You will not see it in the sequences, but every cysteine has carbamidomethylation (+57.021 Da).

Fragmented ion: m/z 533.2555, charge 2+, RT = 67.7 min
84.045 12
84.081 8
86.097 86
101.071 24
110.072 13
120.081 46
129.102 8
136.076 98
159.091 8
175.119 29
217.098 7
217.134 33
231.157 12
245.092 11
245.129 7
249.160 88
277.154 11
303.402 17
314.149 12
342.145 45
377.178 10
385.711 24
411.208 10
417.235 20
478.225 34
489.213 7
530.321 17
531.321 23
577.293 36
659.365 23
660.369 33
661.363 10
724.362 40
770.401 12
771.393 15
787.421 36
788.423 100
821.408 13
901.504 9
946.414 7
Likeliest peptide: FN(-17.03)PFVTSDR
Conf.: favoured
Neutral mass: 1064.496 Da
Peak labels:
84.045 12 ?
84.081 8 ?
86.097 86 ?
101.071 24 ?
110.072 13 ?
120.081 46 imm. F
129.102 8 ?
136.076 98 ?
159.091 8 ?
175.119 29 y1+
217.098 7 a2+
217.134 33 ?
231.157 12 ?
245.092 11 b2+
245.129 7 ?
249.160 88 ?
277.154 11 ?
303.402 17 ?
314.149 12 a3+
342.145 45 b3+
377.178 10 y3+
385.711 24 ?
411.208 10 y7++
417.235 20 ?
478.225 34 y4+
489.213 7 b4+
530.321 17 ?
531.321 23 ?
577.293 36 y5+
659.365 23 ?
660.369 33 ?
661.363 10 ?
724.362 40 y6+
770.401 12 ?
771.393 15 ?
787.421 36 ?
788.423 100 ?
821.408 13 y7+
901.504 9 ?
946.414 7 ?

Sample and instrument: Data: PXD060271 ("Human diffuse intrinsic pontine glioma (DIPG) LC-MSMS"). The sample derives from Homo sapiens. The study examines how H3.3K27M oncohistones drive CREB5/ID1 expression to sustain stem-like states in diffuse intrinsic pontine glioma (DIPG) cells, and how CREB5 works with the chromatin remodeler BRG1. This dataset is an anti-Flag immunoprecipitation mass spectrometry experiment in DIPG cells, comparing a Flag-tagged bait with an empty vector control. The peptides result from digestion with trypsin. The measurements used Q Exactive HF as the mass spectrometer and HCD for fragmentation.